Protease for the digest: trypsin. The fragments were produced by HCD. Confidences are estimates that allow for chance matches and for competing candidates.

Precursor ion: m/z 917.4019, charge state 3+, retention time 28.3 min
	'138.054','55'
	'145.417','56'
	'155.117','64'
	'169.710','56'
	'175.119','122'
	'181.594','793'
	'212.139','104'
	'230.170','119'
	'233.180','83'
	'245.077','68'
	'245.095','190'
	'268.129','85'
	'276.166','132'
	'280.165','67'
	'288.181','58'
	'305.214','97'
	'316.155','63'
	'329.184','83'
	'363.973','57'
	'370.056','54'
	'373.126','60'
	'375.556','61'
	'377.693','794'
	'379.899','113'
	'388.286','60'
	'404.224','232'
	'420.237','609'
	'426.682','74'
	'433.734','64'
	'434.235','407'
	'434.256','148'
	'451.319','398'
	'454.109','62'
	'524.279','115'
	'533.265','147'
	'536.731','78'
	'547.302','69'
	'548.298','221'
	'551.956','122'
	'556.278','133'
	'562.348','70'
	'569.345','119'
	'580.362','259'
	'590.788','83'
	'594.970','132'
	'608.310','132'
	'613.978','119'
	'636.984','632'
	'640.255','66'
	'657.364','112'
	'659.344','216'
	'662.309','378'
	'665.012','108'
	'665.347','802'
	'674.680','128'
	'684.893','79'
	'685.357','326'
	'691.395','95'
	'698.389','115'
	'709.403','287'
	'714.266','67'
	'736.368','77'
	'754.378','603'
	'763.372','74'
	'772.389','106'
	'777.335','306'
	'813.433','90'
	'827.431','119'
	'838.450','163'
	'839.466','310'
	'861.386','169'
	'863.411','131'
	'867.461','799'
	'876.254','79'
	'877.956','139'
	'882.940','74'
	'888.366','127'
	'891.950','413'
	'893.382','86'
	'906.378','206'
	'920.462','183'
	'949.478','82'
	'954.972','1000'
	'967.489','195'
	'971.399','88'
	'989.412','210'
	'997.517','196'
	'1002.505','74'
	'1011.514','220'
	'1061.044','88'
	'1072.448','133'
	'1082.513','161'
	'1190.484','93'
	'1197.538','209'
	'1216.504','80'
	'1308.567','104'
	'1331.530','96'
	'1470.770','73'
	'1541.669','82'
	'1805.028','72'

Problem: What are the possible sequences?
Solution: (tmtpro)-EGGHS(ph)LPM(ox)SQEDDEEEEK(tmtpro) [confident, 99%]

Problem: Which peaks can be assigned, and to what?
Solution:
whole tag	305.214
b5-98^2	377.693
b5^2	426.682
b6-98^2	434.235
b1	434.256
y1	451.319
b3	548.298
b8-98^2	556.278
y2-18	562.348
y2	580.362
a4	657.364
b4	685.357
y3-18	691.395
y3	709.403
b5-98	754.378
b11^2	777.335
y4	838.450
y12-64^2	861.386
b6-98	867.461
y12^2	893.382
y5-18	949.478
y5	967.489
y6	1082.513
y7	1197.538
y8-18	1308.567
y10	1541.669

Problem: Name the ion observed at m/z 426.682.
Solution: That's b5^2 at m/z 426.682, in other words the first 5 residues (EGGHS), charge 2+.

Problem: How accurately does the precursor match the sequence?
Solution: m/z calculated: 917.4047. Resulting error: -3.1 ppm.

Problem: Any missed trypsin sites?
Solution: It has none.